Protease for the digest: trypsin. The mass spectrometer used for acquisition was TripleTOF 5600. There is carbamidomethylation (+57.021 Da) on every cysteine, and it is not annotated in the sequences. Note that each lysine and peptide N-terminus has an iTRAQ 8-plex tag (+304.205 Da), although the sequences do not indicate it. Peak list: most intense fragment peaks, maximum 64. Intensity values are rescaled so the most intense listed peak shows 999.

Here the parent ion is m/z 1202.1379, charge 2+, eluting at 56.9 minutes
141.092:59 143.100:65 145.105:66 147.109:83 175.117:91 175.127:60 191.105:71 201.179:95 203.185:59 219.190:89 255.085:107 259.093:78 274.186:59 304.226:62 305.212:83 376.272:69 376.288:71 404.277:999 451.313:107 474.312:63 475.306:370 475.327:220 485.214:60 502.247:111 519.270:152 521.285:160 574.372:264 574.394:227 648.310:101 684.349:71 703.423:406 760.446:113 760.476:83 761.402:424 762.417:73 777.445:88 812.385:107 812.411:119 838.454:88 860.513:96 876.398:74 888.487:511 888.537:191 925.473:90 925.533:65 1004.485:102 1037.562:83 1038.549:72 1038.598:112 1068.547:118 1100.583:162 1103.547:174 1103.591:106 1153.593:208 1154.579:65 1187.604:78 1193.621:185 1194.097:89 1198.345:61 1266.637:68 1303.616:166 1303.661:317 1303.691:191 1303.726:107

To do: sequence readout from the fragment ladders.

A neutral mass of 2402.261 Da follows from the precursor at m/z 1202.1379 with charge 2+.

y series (read from the C-terminus; start 19.018, water plus a proton):
y1 175.117: +156.099 = R
y2 274.186: +99.069 = V
y4 519.270: +245.084 = a gap that fits M + N (order open)
y5 648.310: +129.040 = E
y6 761.402: +113.092 = L/I
y8 1004.485: +243.083 = a gap that fits D + Q, or E + N, or G + W (order open)
y9 1103.547: +99.062 = V
y11 1303.661: +200.114 = a gap that fits L/I + S, or T + V (order open)
MH+ exceeds the last y ion by 1099.61, corresponding to an open gap

b ladder (N-terminus first), start = proton (1.007):
b1 404.277: +403.270 = V with the terminal +304.21
b2 475.327: +71.050 = A
b3 574.394: +99.067 = V
b4 703.423: +129.029 = E
b5 760.446: +57.023 = G
b? 1100.583: +340.137 = an open gap
b? 1187.604: +87.021 = S

Given the precursor mass, the b ion at 1187.604 and the y ion at 1103.547 break bonds that are 113.12 apart: L/I

Reading, N- to C-terminus: VAVEG(340.137 Da)SLV(243.083 Da)LE(245.084 Da)VR (unresolved stretches are given as masses). Read L as L or I.

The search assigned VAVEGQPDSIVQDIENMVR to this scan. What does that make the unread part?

- QPD: calculated 340.138, observed 340.137
- QD: calculated 243.086, observed 243.083
- NM: calculated 245.083, observed 245.084
Its calculated mass is 2402.242 Da, and the precursor gives 2402.261.

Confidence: 0.99
Peak annotations: 404.277 (b1+) | 761.402 (y6+) | 703.423 (b4+) | 1303.661 (y11+) | 574.394 (b3+) | 475.327 (b2+) | 1193.621 (p-NH3++) | 1103.547 (y9+) | 1100.583 (b8+) | 519.270 (y4+) | 760.446 (b5+) | 502.247 (y4-NH3+) | 1004.485 (y8+) | 648.310 (y5+) | 175.117 (y1+) | 305.212 (cleaved tag) | 1187.604 (b9+) | 376.288 (a1+) | 274.186 (y2+)